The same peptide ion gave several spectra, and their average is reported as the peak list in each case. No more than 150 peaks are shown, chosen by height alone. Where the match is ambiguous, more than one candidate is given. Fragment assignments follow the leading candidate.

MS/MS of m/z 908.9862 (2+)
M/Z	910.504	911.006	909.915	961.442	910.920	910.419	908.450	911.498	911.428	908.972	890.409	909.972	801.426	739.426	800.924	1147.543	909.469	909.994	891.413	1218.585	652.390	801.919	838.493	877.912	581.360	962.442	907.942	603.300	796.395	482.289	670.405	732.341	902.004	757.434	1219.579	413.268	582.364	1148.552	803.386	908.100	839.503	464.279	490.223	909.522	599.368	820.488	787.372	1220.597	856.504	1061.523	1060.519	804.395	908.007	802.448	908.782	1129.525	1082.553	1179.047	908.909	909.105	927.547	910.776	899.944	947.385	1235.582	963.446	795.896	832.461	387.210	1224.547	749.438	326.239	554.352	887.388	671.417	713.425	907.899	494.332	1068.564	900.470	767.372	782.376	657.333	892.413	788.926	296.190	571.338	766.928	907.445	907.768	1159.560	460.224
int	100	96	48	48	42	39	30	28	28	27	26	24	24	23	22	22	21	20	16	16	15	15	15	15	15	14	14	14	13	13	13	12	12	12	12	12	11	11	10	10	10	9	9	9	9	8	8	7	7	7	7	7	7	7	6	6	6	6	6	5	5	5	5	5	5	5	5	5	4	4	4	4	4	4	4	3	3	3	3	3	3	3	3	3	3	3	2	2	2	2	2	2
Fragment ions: 961.442 (y(9)), 908.972 (p²⁺), 890.409 (y(8)), 909.972 (p²⁺+2i), 739.426 (b(8)-H2O), 1147.543 (y(11)), 909.469 (p²⁺+i), 891.413 (y(8)+i), 1218.585 (y(12)), 652.390 (b(7)-H2O), 838.493 (b(9)-H2O), 581.360 (b(6)-H2O), 962.442 (y(9)+i), 603.300 (y(5)), 482.289 (b(5)-H2O), 670.405 (b(7)), 732.341 (y(6)), 757.434 (b(8)), 1219.579 (y(12)+i), 413.268 (b(4)), 582.364 (b(6)-H2O+i), 1148.552 (y(11)+i), 803.386 (y(7)), 839.503 (b(9)-H2O+i), 490.223 (y(4)), 599.368 (b(6)), 787.372 (y(16)-NH3²⁺), 1220.597 (y(12)+2i), 856.504 (b(9)), 1061.523 (y(10)+i), 1060.519 (y(10)), 804.395 (y(7)+i), 1129.525 (y(11)-H2O), 927.547 (b(10)), 963.446 (y(9)+2i), 795.896 (y(16)²⁺), 326.239 (b(3)), 671.417 (b(7)+i), 900.470 (p-NH3²⁺), 892.413 (y(8)+2i)
Potential peptides: {"LIVSSVASVASAELADER": "99%"}
Chemical formula: C77H133N21O29 | Matched intensity: 42% | Residues the ladder does not order: S5-V6, A15-R18

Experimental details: The sample was sourced from Zea mays. The fragmentation method was CID.